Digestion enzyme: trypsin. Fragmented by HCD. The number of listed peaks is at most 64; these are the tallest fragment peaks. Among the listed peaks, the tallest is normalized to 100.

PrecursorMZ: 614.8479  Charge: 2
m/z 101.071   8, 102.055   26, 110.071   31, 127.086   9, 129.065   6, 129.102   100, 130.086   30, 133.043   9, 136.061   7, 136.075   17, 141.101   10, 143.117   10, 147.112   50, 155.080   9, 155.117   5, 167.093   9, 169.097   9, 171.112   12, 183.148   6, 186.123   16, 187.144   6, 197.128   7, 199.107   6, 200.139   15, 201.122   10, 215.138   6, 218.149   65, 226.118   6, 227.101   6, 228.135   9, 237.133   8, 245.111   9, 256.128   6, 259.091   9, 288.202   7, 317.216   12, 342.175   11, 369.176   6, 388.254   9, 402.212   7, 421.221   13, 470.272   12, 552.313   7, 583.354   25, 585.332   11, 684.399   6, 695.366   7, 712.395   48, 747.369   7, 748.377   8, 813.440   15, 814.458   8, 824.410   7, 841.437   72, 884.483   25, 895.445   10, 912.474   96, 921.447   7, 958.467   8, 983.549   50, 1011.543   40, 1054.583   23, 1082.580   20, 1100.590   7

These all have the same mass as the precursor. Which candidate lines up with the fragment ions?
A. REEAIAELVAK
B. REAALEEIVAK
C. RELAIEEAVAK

Final answer: C, RELAIEEAVAK. Looking at matched b and y ions, we get 6 for A, 6 for B and 12 for C.

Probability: 99%
Labelled peaks: [(102.055, "imm. E"), (129.102, "y1-H2O+"), (130.086, "y1-NH3+"), (143.117, "AV-CO internal"), (147.112, "y1+"), (171.112, "AV internal"), (200.139, "y2-H2O+"), (201.122, "y2-NH3+"), (218.149, "y2+"), (259.091, "EE internal"), (317.216, "y3+"), (388.254, "y4+"), (421.221, "b7++"), (470.272, "b4+"), (583.354, "b5+"), (684.399, "a6+"), (695.366, "b6-NH3+"), (712.395, "b6+"), (813.440, "a7+"), (824.410, "b7-NH3+"), (841.437, "b7+"), (884.483, "a8+"), (895.445, "b8-NH3+"), (912.474, "b8+"), (983.549, "a9+"), (1011.543, "b9+"), (1054.583, "a10+"), (1082.580, "b10+")]